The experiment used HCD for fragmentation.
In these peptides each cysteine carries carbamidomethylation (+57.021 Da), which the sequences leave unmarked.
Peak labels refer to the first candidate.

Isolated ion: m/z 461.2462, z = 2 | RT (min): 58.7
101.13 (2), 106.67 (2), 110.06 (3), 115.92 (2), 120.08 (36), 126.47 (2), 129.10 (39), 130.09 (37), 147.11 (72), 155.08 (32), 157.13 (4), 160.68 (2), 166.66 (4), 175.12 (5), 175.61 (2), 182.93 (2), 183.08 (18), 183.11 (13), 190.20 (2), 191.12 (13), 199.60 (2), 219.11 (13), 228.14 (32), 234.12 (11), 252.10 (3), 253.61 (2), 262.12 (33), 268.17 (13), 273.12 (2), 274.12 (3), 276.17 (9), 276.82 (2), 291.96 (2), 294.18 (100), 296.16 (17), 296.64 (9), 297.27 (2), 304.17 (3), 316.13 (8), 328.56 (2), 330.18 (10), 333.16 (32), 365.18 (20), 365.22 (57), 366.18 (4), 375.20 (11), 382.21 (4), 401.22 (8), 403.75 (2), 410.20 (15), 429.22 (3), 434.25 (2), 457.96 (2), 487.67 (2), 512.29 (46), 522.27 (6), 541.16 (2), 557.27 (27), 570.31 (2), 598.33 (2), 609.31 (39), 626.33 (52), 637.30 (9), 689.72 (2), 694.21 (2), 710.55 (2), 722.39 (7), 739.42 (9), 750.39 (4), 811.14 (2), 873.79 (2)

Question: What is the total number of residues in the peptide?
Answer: The peptide has 8 residues.

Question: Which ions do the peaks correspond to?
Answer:
ion	m/z
y1 +K	147.11
y2 +F	294.18
y3 +A	365.22
y4 +F	512.29
y5 +N	626.33
y6 +L	739.42
b2 +(pyro)-QA	183.08
b3 +L	296.16
b4 +N	410.20
b5 +F	557.27
y1-H2O	129.10
y1-NH3	130.09
y2-H2O	276.17
y5-NH3	609.31
y6-NH3	722.39
a2	155.08
a3	268.17
a4	382.21
int. FA-CO	191.12
int. FA	219.11
int. LN	228.14
int. NF-CO	234.12
int. NF	262.12
int. NFA	333.16
int. FAF	366.18
int. LNF	375.20
imm F	120.08

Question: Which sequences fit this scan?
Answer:
- (pyro)-QALNFAFK, confident, 99%

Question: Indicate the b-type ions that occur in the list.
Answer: b2, b3, b4 and b5.

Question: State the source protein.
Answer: ADP/ATP translocase 1 (SLC25A4, P12235), residues 85 to 92; it is shared, with other genes numbering 3.